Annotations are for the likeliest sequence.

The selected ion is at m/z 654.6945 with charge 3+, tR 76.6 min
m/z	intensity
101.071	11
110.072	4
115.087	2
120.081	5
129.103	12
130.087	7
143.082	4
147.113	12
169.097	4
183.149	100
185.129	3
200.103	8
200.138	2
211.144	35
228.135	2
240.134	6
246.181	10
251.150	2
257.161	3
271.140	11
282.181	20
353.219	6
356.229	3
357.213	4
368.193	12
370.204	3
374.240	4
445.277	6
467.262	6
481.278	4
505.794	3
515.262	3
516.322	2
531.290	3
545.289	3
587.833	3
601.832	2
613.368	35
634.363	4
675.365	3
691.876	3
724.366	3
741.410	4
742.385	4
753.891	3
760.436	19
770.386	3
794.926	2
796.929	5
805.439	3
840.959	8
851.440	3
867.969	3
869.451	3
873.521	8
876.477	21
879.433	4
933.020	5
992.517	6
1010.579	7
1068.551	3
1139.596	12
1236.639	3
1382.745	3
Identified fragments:
147.113 y1 +K
246.181 y2 +V
374.240 y3 +Q
445.277 y4 +A
613.368 y6 +PA
760.436 y7 +F
873.521 y8 +L
1010.579 y9 +H
505.794 y9++
634.363 y11++ +KE
1382.745 y12 +D
691.876 y12++
741.410 y13++ +V
805.439 y14++ +Q
840.959 y15++ +A
876.477 y16++ +A
933.020 y17++ +I
211.144 b2 +PI
282.181 b3 +A
353.219 b4 +A
481.278 b5 +Q
545.289 b10++
601.832 b11++ +L
675.365 b12++ +F
794.926 b15++ +PAA
129.103 y1-H2O
130.087 y1-NH3
356.229 y3-H2O
357.213 y3-NH3
796.929 y14-NH3++
867.969 y16-NH3++
183.149 a2
115.087 int AA-CO
143.082 int AA
169.097 int PA
185.129 int IA
200.103 int AQ
200.138 int QV-CO
228.135 int QV
240.134 int PAA
251.150 int HL
271.140 int AAQ
368.193 int PAAQ
467.262 int PAAQV
101.071 immonium Q
110.072 immonium H
120.081 immonium F
Call: PIAAQVDKEHLFPAAQVK (90%)
PTMs: none; Chemical formula: C90H144N24O25; Bonds covered: 15 of 17; Neutral mass: 1961.062 Da; Order not fixed by the main ion series: K8-E9, P13-A14

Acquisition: Taxonomy: Homo sapiens. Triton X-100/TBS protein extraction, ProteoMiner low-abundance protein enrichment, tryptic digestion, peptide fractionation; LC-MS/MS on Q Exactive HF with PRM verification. The sample: material: liver tissue; method: LC-MS/MS, Q Exactive HF. Ions fragmented via HCD.